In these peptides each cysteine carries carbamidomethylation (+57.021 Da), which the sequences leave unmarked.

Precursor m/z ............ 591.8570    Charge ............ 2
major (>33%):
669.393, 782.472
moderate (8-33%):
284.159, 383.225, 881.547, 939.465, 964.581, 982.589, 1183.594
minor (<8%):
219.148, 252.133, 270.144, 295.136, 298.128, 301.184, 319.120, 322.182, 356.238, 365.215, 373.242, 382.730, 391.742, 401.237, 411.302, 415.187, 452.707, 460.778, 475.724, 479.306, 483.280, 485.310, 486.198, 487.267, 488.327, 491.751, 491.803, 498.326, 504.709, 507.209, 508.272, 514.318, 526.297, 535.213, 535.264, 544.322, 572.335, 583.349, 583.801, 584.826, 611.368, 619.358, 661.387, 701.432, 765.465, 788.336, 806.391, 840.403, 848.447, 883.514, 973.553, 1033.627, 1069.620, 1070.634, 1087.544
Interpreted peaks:
ion	m/z
y3 +GPK	301.184
y5 +LA	485.310
y6 +S	572.335
y7 +P	669.393
y8 +L	782.472
y8++	391.742
y9 +V	881.547
y10 +T	982.589
y10++	491.803
y11 +S	1069.620
b4	401.237
b5 +L	514.318
b6 +P	611.368
y8-NH3	765.465
y8-H2O++	382.730
y10-H2O	964.581
y10-NH3++	483.280
b3-H2O	284.159
b4-H2O	383.225
a4	373.242
p-NH3++	583.349
Peptide candidates:
#1 LSTVLPSLAGPK, secure, 99%
Modified residues: none
Chemical formula: C54H95N13O16
Mass error: -2.1 ppm
Explained intensity: 64%
Backbone bonds with an ion: 8 of 11
Source protein: Aconitate hydratase (acnA, A0A0H3CE29)
Cleavage: one end was not made by the enzyme
Stretches of unproven order: L8-A9, G10-K12

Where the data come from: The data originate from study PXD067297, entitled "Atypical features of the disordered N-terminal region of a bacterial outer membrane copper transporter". Sampled organism(s): Caulobacter vibrioides NA1000. Periplasmic/OM extraction with Zwittergent, FASP digestion with trypsin or trypsin/Glu-C, nanoElute C18 column, timsTOF Pro PASEF, Mascot search. The sample: strain: NA1000; medium: PYE. The peptides come from proteins digested with trypsin. Analysis was carried out on timsTOF Pro.